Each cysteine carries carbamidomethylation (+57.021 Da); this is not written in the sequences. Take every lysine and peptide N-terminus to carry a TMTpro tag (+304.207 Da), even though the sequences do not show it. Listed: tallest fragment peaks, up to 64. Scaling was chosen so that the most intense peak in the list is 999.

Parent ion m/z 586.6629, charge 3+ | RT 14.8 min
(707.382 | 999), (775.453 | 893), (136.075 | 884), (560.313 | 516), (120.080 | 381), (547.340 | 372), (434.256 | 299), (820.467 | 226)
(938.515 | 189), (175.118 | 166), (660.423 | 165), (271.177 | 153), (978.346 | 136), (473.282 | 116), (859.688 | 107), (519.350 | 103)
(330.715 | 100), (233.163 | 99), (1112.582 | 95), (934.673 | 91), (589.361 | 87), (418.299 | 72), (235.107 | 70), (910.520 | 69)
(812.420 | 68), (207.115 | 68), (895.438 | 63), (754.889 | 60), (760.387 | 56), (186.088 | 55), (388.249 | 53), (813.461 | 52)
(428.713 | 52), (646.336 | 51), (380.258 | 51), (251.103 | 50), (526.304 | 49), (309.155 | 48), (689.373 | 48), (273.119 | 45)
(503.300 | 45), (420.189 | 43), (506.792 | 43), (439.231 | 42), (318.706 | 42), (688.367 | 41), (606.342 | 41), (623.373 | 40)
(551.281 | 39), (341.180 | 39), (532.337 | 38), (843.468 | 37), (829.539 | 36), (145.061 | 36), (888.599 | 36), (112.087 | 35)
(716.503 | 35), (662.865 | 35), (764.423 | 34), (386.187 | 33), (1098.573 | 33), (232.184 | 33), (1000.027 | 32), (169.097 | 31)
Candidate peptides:
* EILDYIFSGQIR [very strong]
Error: -0.9 ppm
Share of listed intensity explained: 72%
Fragment ions:
(707.382 | 999) y6, (775.453 | 893) b4, (136.075 | 884) imm. Y, (560.313 | 516) y5, (120.080 | 381) imm. F, (547.340 | 372) b2, (434.256 | 299) b1, (820.467 | 226) y7
(938.515 | 189) b5, (175.118 | 166) y1, (660.423 | 165) b3, (271.177 | 153) y2-NH3, (978.346 | 136) n/a, (473.282 | 116) y4, (859.688 | 107) n/a, (519.350 | 103) a2
(330.715 | 100) n/a, (233.163 | 99) n/a, (1112.582 | 95) n/a, (934.673 | 91) n/a, (589.361 | 87) n/a, (418.299 | 72) n/a, (235.107 | 70) internal-FS, (910.520 | 69) a5
(812.420 | 68) n/a, (207.115 | 68) n/a, (895.438 | 63) n/a, (754.889 | 60) n/a, (760.387 | 56) n/a, (186.088 | 55) internal-GQ, (388.249 | 53) n/a, (813.461 | 52) n/a
(428.713 | 52) n/a, (646.336 | 51) n/a, (380.258 | 51) n/a, (251.103 | 50) n/a, (526.304 | 49) n/a, (309.155 | 48) n/a, (689.373 | 48) y6-H2O, (273.119 | 45) internal-SGQ
(503.300 | 45) n/a, (420.189 | 43) internal-FSGQ, (506.792 | 43) n/a, (439.231 | 42) n/a, (318.706 | 42) n/a, (688.367 | 41) n/a, (606.342 | 41) n/a, (623.373 | 40) n/a
(551.281 | 39) n/a, (341.180 | 39) n/a, (532.337 | 38) n/a, (843.468 | 37) n/a, (829.539 | 36) n/a, (145.061 | 36) internal-SG, (888.599 | 36) n/a, (112.087 | 35) imm. R-NH3
(716.503 | 35) n/a, (662.865 | 35) y11^2, (764.423 | 34) n/a, (386.187 | 33) n/a, (1098.573 | 33) n/a, (232.184 | 33) n/a, (1000.027 | 32) n/a, (169.097 | 31) n/a

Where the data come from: Derived from Homo sapiens. Recorded for this sample: run type: fraction series; material: spinal cord tissue; extract: high-pH reversed-phase peptide fraction; fraction: 24. The digest was prepared with trypsin. Instrument: Orbitrap Astral, HCD.